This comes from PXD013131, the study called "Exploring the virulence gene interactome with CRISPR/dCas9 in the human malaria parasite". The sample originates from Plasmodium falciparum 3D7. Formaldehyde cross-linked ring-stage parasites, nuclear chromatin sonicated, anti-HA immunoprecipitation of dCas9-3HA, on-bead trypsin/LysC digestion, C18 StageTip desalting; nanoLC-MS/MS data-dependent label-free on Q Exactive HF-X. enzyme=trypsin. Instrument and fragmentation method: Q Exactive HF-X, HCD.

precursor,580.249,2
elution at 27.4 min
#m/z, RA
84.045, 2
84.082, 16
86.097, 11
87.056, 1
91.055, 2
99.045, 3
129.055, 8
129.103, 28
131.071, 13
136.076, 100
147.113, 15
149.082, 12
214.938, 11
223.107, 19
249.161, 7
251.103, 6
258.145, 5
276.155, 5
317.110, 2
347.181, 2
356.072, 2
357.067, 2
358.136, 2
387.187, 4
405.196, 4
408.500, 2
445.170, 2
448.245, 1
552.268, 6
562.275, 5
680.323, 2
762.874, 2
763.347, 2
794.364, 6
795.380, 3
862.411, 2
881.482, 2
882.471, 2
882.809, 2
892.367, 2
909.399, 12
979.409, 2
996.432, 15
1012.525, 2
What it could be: {"YSDNQFEEK": "99%"}
PTMs: none | Elemental formula: C50H70N12O20 | Monoisotopic mass: 1158.4829 Da | Bonds covered: 8 of 8 | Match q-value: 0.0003 | Taxon: Plasmodium falciparum | Order not fixed by the main ion series: none
Fragment matches: 136.076 (immonium Y), 129.103 (y1-18), 223.107 (a2), 84.082 (immonium K-17), 147.113 (y1), 996.432 (y8), 909.399 (y7), 552.268 (y4), 251.103 (b2), 794.364 (y6), 276.155 (y2), 258.145 (y2-18), 405.196 (y3), 387.187 (y3-18), 680.323 (y5), 892.367 (y7-17), 84.045 (immonium E-18), 979.409 (y8-17), 358.136 (internal DNQ), 317.110 (internal SDN), 445.170 (internal SDNQ), 87.056 (immonium N)